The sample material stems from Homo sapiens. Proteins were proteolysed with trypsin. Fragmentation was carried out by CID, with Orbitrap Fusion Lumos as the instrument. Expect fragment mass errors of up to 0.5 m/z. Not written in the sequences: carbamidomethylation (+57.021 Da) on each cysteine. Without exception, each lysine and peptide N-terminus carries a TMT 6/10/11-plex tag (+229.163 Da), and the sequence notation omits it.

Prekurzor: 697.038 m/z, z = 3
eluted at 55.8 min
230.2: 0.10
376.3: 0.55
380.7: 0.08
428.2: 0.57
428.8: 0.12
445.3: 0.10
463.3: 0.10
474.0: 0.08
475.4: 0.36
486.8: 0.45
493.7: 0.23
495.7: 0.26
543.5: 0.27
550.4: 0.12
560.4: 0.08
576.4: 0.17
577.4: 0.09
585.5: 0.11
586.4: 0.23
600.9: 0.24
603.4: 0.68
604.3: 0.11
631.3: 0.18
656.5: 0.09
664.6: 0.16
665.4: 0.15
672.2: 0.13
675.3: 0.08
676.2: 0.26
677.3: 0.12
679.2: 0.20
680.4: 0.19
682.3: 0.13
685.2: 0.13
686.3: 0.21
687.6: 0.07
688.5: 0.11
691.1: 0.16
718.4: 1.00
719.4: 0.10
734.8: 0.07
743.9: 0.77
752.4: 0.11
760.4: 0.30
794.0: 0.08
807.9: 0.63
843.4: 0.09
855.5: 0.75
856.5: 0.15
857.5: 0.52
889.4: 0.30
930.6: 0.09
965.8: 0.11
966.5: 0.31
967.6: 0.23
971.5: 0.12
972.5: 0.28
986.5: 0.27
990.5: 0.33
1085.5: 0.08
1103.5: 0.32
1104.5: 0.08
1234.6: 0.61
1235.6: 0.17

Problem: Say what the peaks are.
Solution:
y1 376.3
y2 475.4
y3 603.4
y4 718.4
y5 855.5
y5++ 428.2
y6 986.5
y7++ 550.4
y8++ 600.9
y12++ 794.0
b4 560.4
b5 631.3
b6 760.4
b7 889.4
b7++ 445.3
b8 990.5
b8++ 495.7
b9 1103.5
b10 1234.6
b11++ 686.3
b12++ 743.9
b13++ 807.9
b14++ 857.5
y3-H2O 585.5
y3-NH3 586.4
y9-H2O++ 656.5
b8-H2O 972.5
b8-H2O++ 486.8
b9-H2O 1085.5
b9-H2O++ 543.5
b12-H2O++ 734.8
precursor-H2O+++ 691.1
y3 13C 604.3
y4 13C 719.4
y5 13C 856.5
b9 13C 1104.5
b10 13C 1235.6

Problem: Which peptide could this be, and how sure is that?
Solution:
* ATTGAEETLMHDQVK - 99%

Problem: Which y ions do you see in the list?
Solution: y1, y2, y3, y4, y5, y6, y7, y8 and y12.

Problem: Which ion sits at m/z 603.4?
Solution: For m/z 603.4, the assignment is y3: the last 3 residues (QVK), charge 1+.

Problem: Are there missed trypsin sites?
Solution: It has none.

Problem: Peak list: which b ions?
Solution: b4, b5, b6, b7, b8, b9, b10, b11, b12, b13 and b14.